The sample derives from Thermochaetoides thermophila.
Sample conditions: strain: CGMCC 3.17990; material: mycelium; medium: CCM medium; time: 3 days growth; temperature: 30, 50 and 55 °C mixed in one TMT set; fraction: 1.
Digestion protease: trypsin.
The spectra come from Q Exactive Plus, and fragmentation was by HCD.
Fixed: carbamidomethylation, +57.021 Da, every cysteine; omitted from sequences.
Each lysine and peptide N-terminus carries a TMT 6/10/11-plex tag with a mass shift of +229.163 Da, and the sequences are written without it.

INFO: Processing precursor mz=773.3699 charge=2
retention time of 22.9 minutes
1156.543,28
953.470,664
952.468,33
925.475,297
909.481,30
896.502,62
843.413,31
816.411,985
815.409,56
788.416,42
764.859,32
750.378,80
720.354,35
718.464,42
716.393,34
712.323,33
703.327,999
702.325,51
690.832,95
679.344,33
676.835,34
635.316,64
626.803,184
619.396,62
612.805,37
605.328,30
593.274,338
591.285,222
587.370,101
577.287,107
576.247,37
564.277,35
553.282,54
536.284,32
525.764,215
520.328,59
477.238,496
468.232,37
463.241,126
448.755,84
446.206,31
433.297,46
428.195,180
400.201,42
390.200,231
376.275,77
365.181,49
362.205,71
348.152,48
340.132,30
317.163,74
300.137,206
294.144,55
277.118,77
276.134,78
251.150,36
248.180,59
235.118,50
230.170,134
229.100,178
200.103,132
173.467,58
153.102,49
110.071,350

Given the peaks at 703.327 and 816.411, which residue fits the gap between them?
The separation is 113.084, consistent with leucine or isoleucine (L/I) at residue mass 113.084.

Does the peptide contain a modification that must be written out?
Negative.

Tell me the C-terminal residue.
F, that is, phenylalanine.

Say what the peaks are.
294.144 is y2+; 365.181 is y3+; 593.274 is y5+; 843.413 is y7+; 1156.543 is y10+; 390.200 is b1+; 703.327 is b4+; 816.411 is b5+; 953.470 is b6+; 477.238 is b6++; 525.764 is b7++; 591.285 is b8++; 626.803 is b9++; 690.832 is b10++; 276.134 is y2-H2O+; 277.118 is y2-NH3+; 348.152 is y3-NH3+; 576.247 is y5-NH3+; 468.232 is b6-H2O++; 362.205 is a1+; 788.416 is a5+; 925.475 is a6+; 764.859 is precursor-NH3++; 200.103 is int AQ; 229.100 is int PM; 235.118 is int HP; 251.150 is int LH; 300.137 is int PMA; 428.195 is int PMAQ; 564.277 is int PTDLH; 110.071 is immonium H; 230.170 is intact tag

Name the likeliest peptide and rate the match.
CPTDLHPMAQF
How sure: 99%

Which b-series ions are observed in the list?
b1, b4, b5, b6, b7, b8, b9 and b10.

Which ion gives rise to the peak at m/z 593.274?
m/z 593.274 represents y5+, namely the last 5 residues (PMAQF), charge 1+.

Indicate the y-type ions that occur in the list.
y2, y3, y5, y7 and y10.

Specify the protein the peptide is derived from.
Citrate synthase (CTHT_0008530, G0S029, Chaetomium thermophilum), residues 167 to 177.